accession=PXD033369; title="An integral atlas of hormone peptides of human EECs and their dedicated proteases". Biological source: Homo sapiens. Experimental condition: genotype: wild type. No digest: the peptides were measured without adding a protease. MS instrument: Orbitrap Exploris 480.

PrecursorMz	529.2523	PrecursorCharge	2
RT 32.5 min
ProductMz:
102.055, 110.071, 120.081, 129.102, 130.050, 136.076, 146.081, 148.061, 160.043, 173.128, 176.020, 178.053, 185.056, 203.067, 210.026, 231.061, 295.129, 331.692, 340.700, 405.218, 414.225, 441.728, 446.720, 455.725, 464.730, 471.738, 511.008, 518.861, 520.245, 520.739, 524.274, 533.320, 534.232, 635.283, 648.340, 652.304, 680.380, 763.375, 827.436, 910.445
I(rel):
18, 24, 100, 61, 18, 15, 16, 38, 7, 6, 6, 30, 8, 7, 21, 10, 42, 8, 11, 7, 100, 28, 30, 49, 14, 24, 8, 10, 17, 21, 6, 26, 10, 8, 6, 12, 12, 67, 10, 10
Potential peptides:
1. DDFRTKFE (confidence 99%)
Mods: none
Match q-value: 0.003
Measured neutral mass: 1056.490 Da
Order not fixed by the main ion series: none
Peak labels: imm. E 102.055 | imm. F 120.081 | y1-H2O 130.050 | y1 148.061 | a2 203.067 | b2 231.061 | y2 295.129 | y3-H2O 405.218 | y6^2 414.225 | b7-H2O^2 446.720 | b7^2 455.725 | y7^2 471.738 | precursor-H2O^2 520.245 | precursor-NH3^2 520.739 | y4 524.274 | internal FRTK 533.320 | b4 534.232 | b5 635.283 | y5 680.380 | b6 763.375 | y6 827.436 | b7 910.445